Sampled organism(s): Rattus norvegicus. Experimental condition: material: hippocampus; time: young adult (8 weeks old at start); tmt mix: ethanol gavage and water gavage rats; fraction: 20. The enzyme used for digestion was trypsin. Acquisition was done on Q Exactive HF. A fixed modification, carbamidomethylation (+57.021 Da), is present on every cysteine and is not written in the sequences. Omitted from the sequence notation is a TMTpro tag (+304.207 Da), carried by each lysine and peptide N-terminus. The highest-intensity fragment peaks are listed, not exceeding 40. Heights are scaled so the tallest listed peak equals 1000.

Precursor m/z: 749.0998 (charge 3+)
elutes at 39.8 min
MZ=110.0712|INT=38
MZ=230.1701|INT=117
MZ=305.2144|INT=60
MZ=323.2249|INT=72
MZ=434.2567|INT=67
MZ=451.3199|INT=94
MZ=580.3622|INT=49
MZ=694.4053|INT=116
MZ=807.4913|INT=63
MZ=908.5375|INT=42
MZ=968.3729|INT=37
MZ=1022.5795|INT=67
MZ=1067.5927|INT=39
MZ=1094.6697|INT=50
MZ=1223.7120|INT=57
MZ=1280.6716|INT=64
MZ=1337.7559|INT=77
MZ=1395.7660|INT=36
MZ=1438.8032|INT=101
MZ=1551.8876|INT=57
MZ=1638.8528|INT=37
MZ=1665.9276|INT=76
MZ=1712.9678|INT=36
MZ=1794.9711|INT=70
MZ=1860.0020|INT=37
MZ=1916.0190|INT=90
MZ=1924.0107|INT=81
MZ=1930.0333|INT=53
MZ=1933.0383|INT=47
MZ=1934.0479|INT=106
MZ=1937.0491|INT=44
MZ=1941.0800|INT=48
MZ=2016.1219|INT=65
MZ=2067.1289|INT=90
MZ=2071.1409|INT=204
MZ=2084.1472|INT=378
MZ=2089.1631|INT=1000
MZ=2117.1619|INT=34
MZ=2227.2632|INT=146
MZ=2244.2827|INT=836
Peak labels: 451.32 -> y1 +K, 580.36 -> y2 +E, 694.41 -> y3 +N, 807.49 -> y4 +L, 908.54 -> y5 +T, 1022.58 -> y6 +N, 1280.67 -> y8 +EE, 1712.97 -> y9 +K, 434.26 -> b1 +E, 1094.67 -> b4 +VKE, 1223.71 -> b5 +E, 1337.76 -> b6 +N, 1438.80 -> b7 +T, 1551.89 -> b8 +L, 1665.93 -> b9 +N, 1794.97 -> b10 +E, 305.21 -> cleaved tag
Hits:
#1 EVKEENTLNEK: 0.99
Mods: only the fixed ones | Molecular formula: C79[13C]21H168N18[15N]6O32 | Monoisotopic mass: 2244.2783 Da | Intensity explained: 24% | Bond coverage: 10 of 10 | Residues whose order the peaks leave open: none